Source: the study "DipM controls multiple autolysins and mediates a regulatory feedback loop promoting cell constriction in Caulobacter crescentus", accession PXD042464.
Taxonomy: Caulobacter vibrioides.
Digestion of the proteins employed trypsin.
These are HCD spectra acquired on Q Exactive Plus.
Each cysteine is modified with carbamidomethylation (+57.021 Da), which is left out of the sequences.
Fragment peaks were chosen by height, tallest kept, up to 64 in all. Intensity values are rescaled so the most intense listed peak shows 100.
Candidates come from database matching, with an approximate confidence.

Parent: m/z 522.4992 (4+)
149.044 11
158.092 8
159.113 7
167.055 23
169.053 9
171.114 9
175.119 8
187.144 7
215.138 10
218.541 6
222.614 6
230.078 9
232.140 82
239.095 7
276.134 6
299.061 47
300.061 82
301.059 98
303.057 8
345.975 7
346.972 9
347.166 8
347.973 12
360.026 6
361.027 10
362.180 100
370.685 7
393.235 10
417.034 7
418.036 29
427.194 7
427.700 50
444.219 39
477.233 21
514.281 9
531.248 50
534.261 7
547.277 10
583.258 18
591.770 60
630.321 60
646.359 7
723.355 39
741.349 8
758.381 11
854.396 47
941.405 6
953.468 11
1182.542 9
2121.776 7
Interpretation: RVHASGDMVNDFQVSPDGR
Certainty: 99%
Modifications: none | Molecular formula: C86H135N29O30S | Monoisotopic mass: 2085.9650 Da | Explained intensity: 61% | Bond coverage: 13 of 18 | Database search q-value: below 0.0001 | Protein match: TolB protein (CCNA_00115, A0A0H3C2S9) | Residues: 554-572 | Protein's organism: Caulobacter vibrioides | Order taken from the database: R1-H3, A4-D7
Fragment ions:
| m/z | ion |
|---|---|
| 158.092 | y1-17 |
| 175.119 | y1 |
| 222.614 | y4^2 |
| 230.078 | int(ND) |
| 232.140 | y2 |
| 276.134 | int(FQ) |
| 347.166 | y3 |
| 362.180 | b7^2 |
| 370.685 | y7-18^2 |
| 393.235 | b3 |
| 427.194 | y4-17 |
| 427.700 | b8^2 |
| 444.219 | y4 |
| 477.233 | b9^2 |
| 531.248 | y5 |
| 534.261 | b10^2 |
| 583.258 | b11-17^2 |
| 591.770 | b11^2 |
| 630.321 | y6 |
| 723.355 | b7 |
| 741.349 | y7-17 |
| 758.381 | y7 |
| 854.396 | b8 |
| 953.468 | b9 |
| 1182.542 | b11 |